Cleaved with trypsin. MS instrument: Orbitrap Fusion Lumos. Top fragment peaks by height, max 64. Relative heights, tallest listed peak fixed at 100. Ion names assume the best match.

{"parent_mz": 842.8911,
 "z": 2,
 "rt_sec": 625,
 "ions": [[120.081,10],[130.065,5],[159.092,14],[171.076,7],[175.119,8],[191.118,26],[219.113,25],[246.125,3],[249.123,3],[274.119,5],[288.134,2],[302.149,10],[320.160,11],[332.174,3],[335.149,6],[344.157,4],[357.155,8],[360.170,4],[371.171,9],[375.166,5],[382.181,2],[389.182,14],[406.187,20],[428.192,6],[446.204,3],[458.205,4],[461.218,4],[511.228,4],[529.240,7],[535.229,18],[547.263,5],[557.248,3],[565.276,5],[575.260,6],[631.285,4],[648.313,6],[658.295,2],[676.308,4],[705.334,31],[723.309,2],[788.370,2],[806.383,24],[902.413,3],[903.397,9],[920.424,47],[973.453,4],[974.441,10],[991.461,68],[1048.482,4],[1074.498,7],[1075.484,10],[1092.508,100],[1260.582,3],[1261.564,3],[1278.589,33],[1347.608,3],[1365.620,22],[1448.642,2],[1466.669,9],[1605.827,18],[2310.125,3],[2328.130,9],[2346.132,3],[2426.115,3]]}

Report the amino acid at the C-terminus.
Arginine, symbol R.

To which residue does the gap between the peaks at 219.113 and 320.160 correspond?
Taking the difference yields 101.047, in agreement with threonine (T), residue mass 101.048.

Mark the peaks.
y1 at 175.119 | y2 at 335.149 | y3 at 406.187 | y4 at 535.229 | y5 at 648.313 | y6 at 705.334 | y7 at 806.383 | y8 at 920.424 | y9 at 991.461 | y10 at 1092.508 | y11 at 1278.589 | y12 at 1365.620 | y13 at 1466.669 | b2 at 219.113 | b3 at 320.160 | y5-NH3 at 631.285 | y7-H2O at 788.370 | y8-H2O at 902.413 | y8-NH3 at 903.397 | y9-H2O at 973.453 | y9-NH3 at 974.441 | y10-H2O at 1074.498 | y10-NH3 at 1075.484 | y11-H2O at 1260.582 | y12-H2O at 1347.608 | b3-H2O at 302.149 | b4-H2O at 389.182 | b5-H2O at 575.260 | b6-H2O at 676.308 | a2 at 191.118 | internal SW-CO at 246.125 | internal FT at 249.123 | internal SW at 274.119 | internal WT at 288.134 | internal ANTG at 344.157 | internal TSW-H2O at 357.155 | internal TSW at 375.166 | internal SWTA at 446.204 | immonium F at 120.081 | immonium W at 159.092

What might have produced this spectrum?
1) AFTSWTANTGIEAC[+57.0215]R (0.99)

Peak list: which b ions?
b2 and b3.

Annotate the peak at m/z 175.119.
m/z: 175.119 | Ion: y1 | Description: the last residue (R), charge 1+

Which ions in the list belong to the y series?
y1, y2, y3, y4, y5, y6, y7, y8, y9, y10, y11, y12 and y13.

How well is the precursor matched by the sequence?
Expected m/z 842.8910; deviation +0.1 ppm.